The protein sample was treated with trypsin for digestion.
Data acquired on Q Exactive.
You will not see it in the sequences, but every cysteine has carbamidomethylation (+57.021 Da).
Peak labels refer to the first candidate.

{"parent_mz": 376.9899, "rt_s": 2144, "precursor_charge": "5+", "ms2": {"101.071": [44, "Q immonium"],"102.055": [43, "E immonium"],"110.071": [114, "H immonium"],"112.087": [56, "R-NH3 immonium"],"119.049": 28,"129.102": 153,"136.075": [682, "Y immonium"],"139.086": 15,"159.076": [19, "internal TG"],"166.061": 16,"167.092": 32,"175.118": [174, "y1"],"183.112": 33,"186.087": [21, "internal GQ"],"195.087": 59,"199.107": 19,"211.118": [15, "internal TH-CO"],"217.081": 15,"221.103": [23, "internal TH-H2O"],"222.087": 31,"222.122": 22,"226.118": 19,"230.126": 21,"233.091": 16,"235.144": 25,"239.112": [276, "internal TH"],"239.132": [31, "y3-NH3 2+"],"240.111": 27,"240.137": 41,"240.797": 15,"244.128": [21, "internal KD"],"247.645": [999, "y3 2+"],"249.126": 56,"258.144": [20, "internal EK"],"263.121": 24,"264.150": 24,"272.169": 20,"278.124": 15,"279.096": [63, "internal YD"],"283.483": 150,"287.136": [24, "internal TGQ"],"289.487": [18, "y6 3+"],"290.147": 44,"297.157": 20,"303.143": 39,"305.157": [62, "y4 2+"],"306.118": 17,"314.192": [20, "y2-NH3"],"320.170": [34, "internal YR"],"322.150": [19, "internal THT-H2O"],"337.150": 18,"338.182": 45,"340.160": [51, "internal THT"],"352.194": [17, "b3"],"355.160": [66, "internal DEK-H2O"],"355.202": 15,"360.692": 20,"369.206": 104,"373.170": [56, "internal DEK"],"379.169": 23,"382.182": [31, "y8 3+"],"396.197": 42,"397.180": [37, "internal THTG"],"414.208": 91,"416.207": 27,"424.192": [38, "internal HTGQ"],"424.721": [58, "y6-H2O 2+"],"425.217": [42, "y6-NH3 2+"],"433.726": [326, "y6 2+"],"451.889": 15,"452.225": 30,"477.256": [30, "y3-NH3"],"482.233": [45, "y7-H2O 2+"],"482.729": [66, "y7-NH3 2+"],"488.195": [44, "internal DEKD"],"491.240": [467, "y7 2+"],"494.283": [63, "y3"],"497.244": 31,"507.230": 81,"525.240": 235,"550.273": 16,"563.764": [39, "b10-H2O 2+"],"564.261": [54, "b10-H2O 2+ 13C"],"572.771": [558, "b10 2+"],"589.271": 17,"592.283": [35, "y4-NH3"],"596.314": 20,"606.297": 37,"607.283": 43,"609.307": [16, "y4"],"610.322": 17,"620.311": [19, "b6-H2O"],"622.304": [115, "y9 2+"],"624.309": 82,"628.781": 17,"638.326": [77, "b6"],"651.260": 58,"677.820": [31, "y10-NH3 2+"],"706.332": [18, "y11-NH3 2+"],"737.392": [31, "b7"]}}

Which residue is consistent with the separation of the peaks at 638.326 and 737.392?
Observed 99.066, residue mass 99.068, matched to valine (V).

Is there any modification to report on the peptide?
None to report.

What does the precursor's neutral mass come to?
1879.913 Da; that is (m/z − 1.00728) times 5.

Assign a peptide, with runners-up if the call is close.
ITHTGQVYDEKDYRR
Confidence in the match: firm

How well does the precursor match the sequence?
A theoretical m/z of 376.9908 puts the error at -2.4 ppm.

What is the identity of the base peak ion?
That peak, m/z 247.645, is y3 2+: the last 3 residues (YRR), charge 2+.